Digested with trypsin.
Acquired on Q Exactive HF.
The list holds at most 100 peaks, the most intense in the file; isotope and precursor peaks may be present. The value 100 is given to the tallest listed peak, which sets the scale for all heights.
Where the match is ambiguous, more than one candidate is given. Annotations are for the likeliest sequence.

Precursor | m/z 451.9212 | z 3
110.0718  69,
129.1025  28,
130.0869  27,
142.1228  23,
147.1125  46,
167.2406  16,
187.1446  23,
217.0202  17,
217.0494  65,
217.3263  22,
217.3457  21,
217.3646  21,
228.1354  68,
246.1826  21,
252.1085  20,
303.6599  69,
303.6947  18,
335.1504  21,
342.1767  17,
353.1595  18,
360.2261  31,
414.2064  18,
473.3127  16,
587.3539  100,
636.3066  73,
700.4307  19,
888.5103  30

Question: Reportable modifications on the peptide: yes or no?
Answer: None.

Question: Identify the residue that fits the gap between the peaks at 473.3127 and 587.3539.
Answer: With a residue mass of 114.0429, asparagine (N) matches the gap of 114.0412.

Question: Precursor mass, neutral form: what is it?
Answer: 1352.742 Da; that is (m/z − 1.00728) times 3.

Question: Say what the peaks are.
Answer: {"147.1125": "y1 +K", "246.1826": "y2 +V", "360.2261": "y3 +N", "473.3127": "y4 +L", "587.3539": "y5 +N", "700.4307": "y6 +I", "888.5103": "y8 +ST", "129.1025": "y1-H2O", "130.0869": "y1-NH3", "636.3066": "b6-H2O", "187.1446": "a2", "228.1354": "internal-IN", "252.1085": "internal-NH", "335.1504": "internal-TNH-H2O", "342.1767": "internal-NLN", "353.1595": "internal-TNH", "110.0718": "imm(H)"}

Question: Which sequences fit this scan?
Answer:
1. LTNHSTINLNVK: very strong